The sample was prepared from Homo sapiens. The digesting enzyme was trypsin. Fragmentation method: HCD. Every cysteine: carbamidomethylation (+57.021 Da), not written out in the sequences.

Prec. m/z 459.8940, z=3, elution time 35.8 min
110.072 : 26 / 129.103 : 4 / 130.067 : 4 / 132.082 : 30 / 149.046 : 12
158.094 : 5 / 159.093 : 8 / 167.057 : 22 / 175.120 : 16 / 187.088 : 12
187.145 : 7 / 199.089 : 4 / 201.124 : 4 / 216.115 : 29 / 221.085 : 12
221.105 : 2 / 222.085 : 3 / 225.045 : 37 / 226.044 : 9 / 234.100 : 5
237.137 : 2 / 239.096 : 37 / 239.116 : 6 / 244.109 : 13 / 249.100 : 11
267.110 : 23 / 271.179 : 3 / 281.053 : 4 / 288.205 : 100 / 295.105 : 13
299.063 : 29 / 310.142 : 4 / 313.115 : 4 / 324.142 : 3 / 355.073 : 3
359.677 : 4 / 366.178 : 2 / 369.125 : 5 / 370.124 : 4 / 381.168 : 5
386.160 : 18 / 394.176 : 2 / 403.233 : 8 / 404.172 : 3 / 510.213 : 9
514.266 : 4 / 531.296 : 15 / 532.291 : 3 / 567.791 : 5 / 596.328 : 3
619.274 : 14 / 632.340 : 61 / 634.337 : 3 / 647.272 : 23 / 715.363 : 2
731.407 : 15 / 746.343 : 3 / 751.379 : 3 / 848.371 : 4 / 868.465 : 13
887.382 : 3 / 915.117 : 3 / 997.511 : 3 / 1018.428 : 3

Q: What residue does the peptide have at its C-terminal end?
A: Arginine [R].

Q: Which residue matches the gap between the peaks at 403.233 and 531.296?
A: Here the gap is 128.063, a match for glutamine (Q) with its residue mass of 128.059.

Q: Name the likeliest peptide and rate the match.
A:
  GWHEHVTQDLR	very high, 99%

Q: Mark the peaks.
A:
y1: 175.12
y2: 288.21
y3: 403.23
y4: 531.30
y5: 632.34
y6: 731.41
y7: 868.47
y8: 997.51
y9^2+: 567.79
b2: 244.11
b3: 381.17
b4: 510.21
b5: 647.27
b5^2+: 324.14
b6: 746.34
y1-17: 158.09
y2-17: 271.18
y4-17: 514.27
a2: 216.12
a5: 619.27
int VT: 201.12
int HV: 237.14
int HE-28: 239.12
int HE-18: 249.10
int HE: 267.11
int EHV: 366.18
int HEH-18: 386.16
int HEH: 404.17
immonium H: 110.07
immonium W: 159.09

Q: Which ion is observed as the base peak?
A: The signal at m/z 288.205 is annotated y2: the last 2 residues (LR), charge 1+.

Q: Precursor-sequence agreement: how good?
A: Against the calculated m/z of 459.8935, the error is +1.2 ppm.

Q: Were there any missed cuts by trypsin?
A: None.